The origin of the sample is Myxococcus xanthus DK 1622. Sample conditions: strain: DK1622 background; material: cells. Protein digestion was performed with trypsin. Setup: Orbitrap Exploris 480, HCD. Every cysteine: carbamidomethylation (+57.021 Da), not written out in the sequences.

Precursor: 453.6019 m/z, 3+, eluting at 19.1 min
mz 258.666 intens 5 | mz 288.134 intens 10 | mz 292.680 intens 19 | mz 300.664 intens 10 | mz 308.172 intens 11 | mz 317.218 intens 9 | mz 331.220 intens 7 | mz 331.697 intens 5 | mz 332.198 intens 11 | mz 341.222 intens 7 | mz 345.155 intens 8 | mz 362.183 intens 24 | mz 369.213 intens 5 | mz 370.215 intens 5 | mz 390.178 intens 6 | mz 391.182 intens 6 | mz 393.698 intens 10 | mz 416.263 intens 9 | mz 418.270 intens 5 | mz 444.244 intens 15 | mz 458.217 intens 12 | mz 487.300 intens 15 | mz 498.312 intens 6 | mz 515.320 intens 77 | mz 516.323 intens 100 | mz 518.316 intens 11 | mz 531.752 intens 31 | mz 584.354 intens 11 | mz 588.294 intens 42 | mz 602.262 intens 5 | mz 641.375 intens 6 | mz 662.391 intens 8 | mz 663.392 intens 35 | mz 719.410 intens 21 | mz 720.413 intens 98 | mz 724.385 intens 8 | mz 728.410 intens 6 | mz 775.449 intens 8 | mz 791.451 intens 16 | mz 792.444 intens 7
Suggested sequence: AVHPILSGPAIQR - 90%
Modifications: none | Formula: C61H103N19O16 | Monoisotopic mass: 1357.7830 Da | Error: +0.6 ppm | Explained intensity: 14% | Protein: Ribose-phosphate pyrophosphokinase (prs, Q1D294) | Species: Myxococcus xanthus | Neutral mass: 1357.784 Da | Order not fixed by the main ion series: A1-H3, P4-I5, I11-R13
Fragment matches:
- y5^2, 292.68
- b3, 308.17
- y3, 416.26
- y4, 487.30
- b5, 518.32
- y5, 584.35
- y6, 641.38
- y7, 728.41
- b8, 775.45